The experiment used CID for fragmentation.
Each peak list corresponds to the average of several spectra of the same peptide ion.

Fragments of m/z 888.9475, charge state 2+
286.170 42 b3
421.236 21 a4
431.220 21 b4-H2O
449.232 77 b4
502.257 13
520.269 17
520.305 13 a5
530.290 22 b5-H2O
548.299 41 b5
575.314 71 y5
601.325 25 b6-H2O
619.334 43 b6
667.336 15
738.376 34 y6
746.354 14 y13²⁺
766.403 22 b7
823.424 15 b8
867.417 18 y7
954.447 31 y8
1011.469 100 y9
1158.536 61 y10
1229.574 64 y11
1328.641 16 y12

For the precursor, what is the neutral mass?
1775.880 Da, found by subtracting 1.00728 from the m/z and multiplying the difference by 2.

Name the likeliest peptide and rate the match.
SVVYVAFGSEYPMTVK
Confidence in the match: near certain, 99%